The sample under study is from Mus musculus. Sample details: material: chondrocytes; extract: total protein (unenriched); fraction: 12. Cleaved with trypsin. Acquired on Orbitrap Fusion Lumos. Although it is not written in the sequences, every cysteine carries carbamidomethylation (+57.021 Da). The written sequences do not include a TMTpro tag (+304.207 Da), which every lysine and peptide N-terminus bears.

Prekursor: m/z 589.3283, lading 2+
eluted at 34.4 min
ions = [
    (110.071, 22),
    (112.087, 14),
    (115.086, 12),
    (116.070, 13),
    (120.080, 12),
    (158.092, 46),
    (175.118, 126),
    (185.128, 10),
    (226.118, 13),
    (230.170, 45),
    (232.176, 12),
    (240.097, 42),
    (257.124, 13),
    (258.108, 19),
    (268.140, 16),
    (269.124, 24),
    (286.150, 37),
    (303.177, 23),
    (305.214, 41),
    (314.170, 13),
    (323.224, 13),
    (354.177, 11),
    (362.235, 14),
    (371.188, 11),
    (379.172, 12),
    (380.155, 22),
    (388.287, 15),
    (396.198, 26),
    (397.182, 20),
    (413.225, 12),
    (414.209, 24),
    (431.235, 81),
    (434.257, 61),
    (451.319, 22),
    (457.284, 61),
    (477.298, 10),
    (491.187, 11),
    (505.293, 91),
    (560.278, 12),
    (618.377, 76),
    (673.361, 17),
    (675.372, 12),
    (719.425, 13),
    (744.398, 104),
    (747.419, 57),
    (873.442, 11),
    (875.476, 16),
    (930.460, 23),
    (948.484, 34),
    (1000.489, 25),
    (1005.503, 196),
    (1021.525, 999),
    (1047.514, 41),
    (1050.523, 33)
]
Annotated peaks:
175.118  y1
303.177  y2
431.235  y3
560.278  y4
673.361  y5
744.398  y6
434.257  b1
505.293  b2
618.377  b3
747.419  b4
875.476  b5
158.092  y1-NH3
286.150  y2-NH3
413.225  y3-H2O
414.209  y3-NH3
477.298  a2
719.425  a4
314.170  internal ALE
112.087  imm(R-NH3)
305.214  cleaved tag
Possible sequences:
1) EALEQQR 99%
Elemental formula: C43[13C]7H85N13[15N]2O17
Theoretical neutral mass: 1176.6423 Da
Error: -0.2 ppm
Cleavages seen: 6 of 6
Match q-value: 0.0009
Species: Mus musculus
Neutral mass: 1176.642 Da